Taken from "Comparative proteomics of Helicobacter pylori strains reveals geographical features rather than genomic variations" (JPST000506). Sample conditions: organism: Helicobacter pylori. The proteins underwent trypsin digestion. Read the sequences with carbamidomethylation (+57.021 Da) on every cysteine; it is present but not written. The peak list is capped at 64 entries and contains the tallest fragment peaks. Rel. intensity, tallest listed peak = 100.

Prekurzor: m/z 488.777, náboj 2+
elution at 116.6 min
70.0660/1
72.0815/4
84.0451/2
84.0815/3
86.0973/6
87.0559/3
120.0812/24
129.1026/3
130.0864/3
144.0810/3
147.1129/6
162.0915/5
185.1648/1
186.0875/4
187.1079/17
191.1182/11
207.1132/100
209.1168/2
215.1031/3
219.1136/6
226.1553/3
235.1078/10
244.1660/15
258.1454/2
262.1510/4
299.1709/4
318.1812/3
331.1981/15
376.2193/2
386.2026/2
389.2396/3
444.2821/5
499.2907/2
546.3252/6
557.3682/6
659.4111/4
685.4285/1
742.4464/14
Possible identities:
1) SFGQLLSPK [0.99]
Chemical formula: C45H73N11O13
Calculated monoisotopic mass: 975.5389 Da
Intensity explained: 73%
Bonds covered: 7 of 8
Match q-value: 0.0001
Measured neutral mass: 975.539 Da
Order taken from the database: S1-F2
Peak labels:
mz,ion
70.0660,immonium P
84.0451,immonium Q-17
84.0815,immonium K-17
86.0973,immonium L/I
120.0812,immonium F
129.1026,y1-18
130.0864,y1-17
147.1129,y1
186.0875,int. GQ
207.1132,a2
226.1553,y2-18
235.1078,b2
244.1660,y2
299.1709,int. GQL
331.1981,y3
444.2821,y4
557.3682,y5
685.4285,y6
742.4464,y7